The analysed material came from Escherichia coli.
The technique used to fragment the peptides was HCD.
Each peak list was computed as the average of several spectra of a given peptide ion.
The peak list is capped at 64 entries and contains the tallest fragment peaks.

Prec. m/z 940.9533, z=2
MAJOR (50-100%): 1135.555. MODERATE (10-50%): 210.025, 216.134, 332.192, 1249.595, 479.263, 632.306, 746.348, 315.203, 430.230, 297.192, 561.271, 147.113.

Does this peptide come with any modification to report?
Modified: yes (carbamidomethylation on C11).

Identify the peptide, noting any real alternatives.
SKVDMANPASC[+57.0215]QLFGQK
Certainty: confident, 99%

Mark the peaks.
{"147.113": "y1", "216.134": "b2", "297.192": "b3-18", "315.203": "b3", "332.192": "y3", "430.230": "b4", "479.263": "y4", "561.271": "b5", "632.306": "b6", "746.348": "b7", "1135.555": "y10", "1249.595": "y11"}

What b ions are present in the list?
b2, b3, b4, b5, b6 and b7.

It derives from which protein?
HTH-type transcriptional regulatory protein TyrR (tyrR, P07604), residues 100 to 116.

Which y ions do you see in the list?
y1, y3, y4, y10 and y11.

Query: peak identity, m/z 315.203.
The peak at m/z 315.203 is the ion b3, which here means the first 3 residues (SKV), charge 1+.